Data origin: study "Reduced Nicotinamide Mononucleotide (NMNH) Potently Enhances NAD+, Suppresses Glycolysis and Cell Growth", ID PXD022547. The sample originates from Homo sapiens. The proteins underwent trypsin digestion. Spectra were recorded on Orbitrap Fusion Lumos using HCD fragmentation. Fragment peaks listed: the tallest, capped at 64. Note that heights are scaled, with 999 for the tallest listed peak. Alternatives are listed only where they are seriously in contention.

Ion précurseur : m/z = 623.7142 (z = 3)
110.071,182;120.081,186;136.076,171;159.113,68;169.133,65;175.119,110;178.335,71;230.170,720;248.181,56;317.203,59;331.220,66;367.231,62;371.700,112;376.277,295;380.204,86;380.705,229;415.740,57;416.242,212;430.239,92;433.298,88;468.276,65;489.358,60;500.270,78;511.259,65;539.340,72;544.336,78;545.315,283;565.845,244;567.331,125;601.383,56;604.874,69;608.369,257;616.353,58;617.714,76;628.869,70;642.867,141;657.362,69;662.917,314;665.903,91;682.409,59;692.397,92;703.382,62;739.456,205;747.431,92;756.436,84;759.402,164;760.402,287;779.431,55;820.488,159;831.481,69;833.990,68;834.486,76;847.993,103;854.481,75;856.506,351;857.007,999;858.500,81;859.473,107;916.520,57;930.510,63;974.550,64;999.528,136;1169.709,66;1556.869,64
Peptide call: [+229.1629]-SIDLK[+229.1629]DK[+72.0211]YK[+229.1629] [75%]
Labelled peaks:
110.071,182 [none];120.081,186 [none];136.076,171 [imm. Y];159.113,68 [none];169.133,65 [none];175.119,110 [none];178.335,71 [none];230.170,720 [whole tag];248.181,56 [none];317.203,59 [b1];331.220,66 [none];367.231,62 [none];371.700,112 [none];376.277,295 [y1];380.204,86 [none];380.705,229 [none];415.740,57 [none];416.242,212 [none];430.239,92 [none];433.298,88 [none];468.276,65 [none];489.358,60 [none];500.270,78 [none];511.259,65 [none];539.340,72 [y2];544.336,78 [none];545.315,283 [b3];565.845,244 [b6²⁺];567.331,125 [none];601.383,56 [none];604.874,69 [none];608.369,257 [none];616.353,58 [none];617.714,76 [p-H2O³⁺];628.869,70 [none];642.867,141 [none];657.362,69 [none];662.917,314 [y6²⁺];665.903,91 [b7²⁺];682.409,59 [none];692.397,92 [none];703.382,62 [none];739.456,205 [y3];747.431,92 [b8²⁺];756.436,84 [none];759.402,164 [none];760.402,287 [none];779.431,55 [none];820.488,159 [none];831.481,69 [none];833.990,68 [none];834.486,76 [none];847.993,103 [none];854.481,75 [y4];856.506,351 [none];857.007,999 [none];858.500,81 [none];859.473,107 [none];916.520,57 [none];930.510,63 [none];974.550,64 [none];999.528,136 [none];1169.709,66 [none];1556.869,64 [none]